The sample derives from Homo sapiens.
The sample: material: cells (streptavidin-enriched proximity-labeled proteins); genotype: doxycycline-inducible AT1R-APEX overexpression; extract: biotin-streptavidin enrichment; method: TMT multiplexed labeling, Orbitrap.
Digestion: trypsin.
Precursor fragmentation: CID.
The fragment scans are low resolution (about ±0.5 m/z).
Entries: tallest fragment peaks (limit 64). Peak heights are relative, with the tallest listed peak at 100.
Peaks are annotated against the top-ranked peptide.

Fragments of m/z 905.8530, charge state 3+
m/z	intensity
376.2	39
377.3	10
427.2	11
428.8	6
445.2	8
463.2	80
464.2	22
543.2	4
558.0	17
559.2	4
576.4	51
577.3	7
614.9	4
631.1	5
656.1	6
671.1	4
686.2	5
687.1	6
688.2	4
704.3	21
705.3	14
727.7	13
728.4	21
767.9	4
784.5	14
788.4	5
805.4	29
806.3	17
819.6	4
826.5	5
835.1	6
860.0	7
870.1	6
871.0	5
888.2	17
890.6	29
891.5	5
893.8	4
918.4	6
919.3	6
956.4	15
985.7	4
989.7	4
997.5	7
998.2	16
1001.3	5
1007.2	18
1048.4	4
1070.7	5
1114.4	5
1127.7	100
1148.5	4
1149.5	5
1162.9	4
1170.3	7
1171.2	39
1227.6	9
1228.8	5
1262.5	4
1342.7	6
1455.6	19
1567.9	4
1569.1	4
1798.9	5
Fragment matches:
376.2: y1+ +K(tmt)
463.2: y2+ +S
576.4: y3+ +L
704.3: y4+ +Q
805.4: y5+ +T
918.4: y6+ +L
1148.5: y8+ +TE
543.2: b3+ +(tmt)-DPT
1001.3: b7+
1114.4: b8+ +L
558.0: b8++
1227.6: b9+ +L
728.4: b11++ +NI
1567.9: b12+ +L
784.5: b12++
835.1: b13++ +T
956.4: b15++ +EL
1070.7: b17++ +TQ
445.2: y2-H2O+
788.4: y5-NH3+
890.6: b14-H2O++
997.5: b16-H2O++
377.3: y1+ isotope
464.2: y2+ isotope
577.3: y3+ isotope
806.3: y5+ isotope
1569.1: b12+ isotope
Sequence: (tmt)-DPTLTDELLNILTELTQLSK(tmt)
Confidence: 99%
Error: +0.5 ppm | Share of listed intensity explained: 54% | Species: Homo sapiens | Precursor neutral mass: 2714.537 Da